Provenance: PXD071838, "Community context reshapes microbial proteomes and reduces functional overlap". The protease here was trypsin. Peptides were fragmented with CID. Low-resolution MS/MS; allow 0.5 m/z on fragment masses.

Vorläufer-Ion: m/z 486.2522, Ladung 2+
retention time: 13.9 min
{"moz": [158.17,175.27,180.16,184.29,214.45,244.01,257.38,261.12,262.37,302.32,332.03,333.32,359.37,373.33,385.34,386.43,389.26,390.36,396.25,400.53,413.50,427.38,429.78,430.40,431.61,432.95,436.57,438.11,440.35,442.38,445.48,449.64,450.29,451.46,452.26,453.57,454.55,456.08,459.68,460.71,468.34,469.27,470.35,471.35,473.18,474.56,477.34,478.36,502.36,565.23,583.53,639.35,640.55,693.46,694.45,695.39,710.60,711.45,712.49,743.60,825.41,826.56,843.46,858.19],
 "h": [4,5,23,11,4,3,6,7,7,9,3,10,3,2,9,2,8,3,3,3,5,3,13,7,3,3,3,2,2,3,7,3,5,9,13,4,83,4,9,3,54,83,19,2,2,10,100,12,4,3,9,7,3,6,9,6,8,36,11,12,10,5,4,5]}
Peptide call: IM[Oxidation]QIHADK
P(correct): 99%
PTMs: oxidation on M2
Molecular formula: C41H70N12O13S
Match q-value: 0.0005
Protein match: Elongation factor G (fusA, A0A1M5ZRX4)
Precursor neutral mass: 970.490 Da
Stretches of unproven order: none
Peaks accounted for: {"y2": 262.37, "y3": 333.32, "y5": 583.53, "y6": 711.45, "y7 2+": 429.78, "b2": 261.12, "b3": 389.26, "b4": 502.36, "b5": 639.35, "b6": 710.60, "b7": 825.41, "y4-H2O": 452.26, "y6-NH3": 694.45, "parent-H2O 2+": 477.34, "b5 M+1": 640.55, "y6 M+1": 712.49, "b7 M+1": 826.56}